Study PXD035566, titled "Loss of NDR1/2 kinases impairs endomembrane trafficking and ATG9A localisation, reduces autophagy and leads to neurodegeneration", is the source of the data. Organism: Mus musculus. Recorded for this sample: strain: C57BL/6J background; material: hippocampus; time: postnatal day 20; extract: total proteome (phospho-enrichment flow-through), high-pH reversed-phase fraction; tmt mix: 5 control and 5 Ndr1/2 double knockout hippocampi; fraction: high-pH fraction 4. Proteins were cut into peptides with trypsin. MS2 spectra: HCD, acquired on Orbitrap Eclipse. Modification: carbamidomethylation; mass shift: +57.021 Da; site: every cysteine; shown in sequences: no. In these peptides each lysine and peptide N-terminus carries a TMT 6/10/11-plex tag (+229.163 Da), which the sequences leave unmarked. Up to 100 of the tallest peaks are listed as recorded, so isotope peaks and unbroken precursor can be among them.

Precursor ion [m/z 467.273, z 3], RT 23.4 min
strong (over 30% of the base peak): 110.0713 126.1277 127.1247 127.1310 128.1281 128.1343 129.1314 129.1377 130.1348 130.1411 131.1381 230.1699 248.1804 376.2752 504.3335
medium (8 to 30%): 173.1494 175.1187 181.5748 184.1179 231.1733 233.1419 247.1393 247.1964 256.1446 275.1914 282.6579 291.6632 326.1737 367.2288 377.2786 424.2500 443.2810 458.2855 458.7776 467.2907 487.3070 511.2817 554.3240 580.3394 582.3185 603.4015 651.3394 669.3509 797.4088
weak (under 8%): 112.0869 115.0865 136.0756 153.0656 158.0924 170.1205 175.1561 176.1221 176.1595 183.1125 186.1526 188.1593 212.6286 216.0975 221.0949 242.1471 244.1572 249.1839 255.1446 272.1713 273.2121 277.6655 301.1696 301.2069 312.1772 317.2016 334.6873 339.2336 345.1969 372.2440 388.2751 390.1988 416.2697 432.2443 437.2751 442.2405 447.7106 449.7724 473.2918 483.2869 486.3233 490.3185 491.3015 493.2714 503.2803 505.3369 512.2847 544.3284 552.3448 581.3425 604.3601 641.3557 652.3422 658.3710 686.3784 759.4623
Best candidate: HGSASQVQK
How sure: high, 99%
Modified residues: only the fixed ones | Elemental formula: C54[13C]8H104N16[15N]2O18 | Monoisotopic mass: 1398.7985 Da | Share of listed intensity explained: 74% | Protein: Neurofibromin (Nf1, Q04690) | Position in protein: 2817-2825 | Organism: Mus musculus
Fragment matches:
mz,ion
110.0713,H immonium
126.1277,reporter
127.1247,reporter
127.1310,reporter
128.1281,reporter
128.1343,reporter
129.1314,reporter
129.1377,reporter
130.1348,reporter
130.1411,reporter
131.1381,reporter
184.1179,b1++
212.6286,b2++
216.0975,int(SQ)
230.1699,intact tag
231.1733,intact tag M+1
244.1572,y2-NH3++
247.1393,b3-H2O++
256.1446,b3++
282.6579,b4-H2O++
291.6632,b4++
326.1737,b5-H2O++
339.2336,a1
345.1969,y8+++
367.2288,b1
376.2752,y1
377.2786,y1 M+1
390.1988,b6-H2O++
424.2500,b2
483.2869,a3
486.3233,y2-H2O
487.3070,y2-NH3
493.2714,b3-H2O
504.3335,y2
505.3369,y2 M+1
511.2817,b3
512.2847,b3 M+1
554.3240,a4
582.3185,b4
603.4015,y3
641.3557,a5
651.3394,b5-H2O
652.3422,b5-H2O M+1
669.3509,b5
797.4088,b6